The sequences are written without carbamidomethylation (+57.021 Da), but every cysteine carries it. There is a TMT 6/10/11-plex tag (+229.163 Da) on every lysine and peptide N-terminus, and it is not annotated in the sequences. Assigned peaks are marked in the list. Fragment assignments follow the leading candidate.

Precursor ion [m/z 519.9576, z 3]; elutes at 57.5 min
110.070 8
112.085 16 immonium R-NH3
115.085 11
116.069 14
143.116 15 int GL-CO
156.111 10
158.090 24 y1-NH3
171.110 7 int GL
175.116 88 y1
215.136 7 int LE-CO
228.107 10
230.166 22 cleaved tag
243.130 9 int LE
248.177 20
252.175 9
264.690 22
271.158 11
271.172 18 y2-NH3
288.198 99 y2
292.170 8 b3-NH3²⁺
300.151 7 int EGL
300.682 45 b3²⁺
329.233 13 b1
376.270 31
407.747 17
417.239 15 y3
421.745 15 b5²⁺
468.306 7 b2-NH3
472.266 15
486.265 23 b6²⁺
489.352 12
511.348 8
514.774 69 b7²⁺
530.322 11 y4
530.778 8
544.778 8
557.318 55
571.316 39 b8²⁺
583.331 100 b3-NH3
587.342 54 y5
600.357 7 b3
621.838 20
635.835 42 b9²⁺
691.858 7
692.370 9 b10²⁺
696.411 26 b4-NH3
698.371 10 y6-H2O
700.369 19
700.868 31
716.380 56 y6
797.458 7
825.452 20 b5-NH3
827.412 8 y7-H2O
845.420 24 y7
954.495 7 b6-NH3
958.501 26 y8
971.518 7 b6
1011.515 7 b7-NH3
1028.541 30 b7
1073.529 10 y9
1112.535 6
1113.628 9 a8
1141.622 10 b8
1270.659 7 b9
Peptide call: VRDLEEGLELR [0.99]
Modifications: only the fixed ones
Chemical formula: C64[13C]4H117N18[15N]O22
Calculated monoisotopic mass: 1556.8725 Da
Mass error: -13.8 ppm
Explained intensity: 74%
Taxon: Mus musculus
Measured neutral mass: 1556.851 Da
Stretches of unproven order: none

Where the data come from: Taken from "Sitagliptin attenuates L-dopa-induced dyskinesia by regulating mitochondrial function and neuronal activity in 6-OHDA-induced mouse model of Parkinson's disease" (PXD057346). Species: Mus musculus. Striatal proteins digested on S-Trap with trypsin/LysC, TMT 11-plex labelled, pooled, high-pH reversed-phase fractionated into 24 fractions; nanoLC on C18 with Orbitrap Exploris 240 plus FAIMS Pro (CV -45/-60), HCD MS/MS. Conditions of this sample: run type: fraction series; material: striatum; mixed conditions: vehicle + L-dopa and sitagliptin + L-dopa; fraction: fraction 07. The proteins underwent trypsin digestion. Note that the data were acquired on Orbitrap Exploris 240 with HCD fragmentation.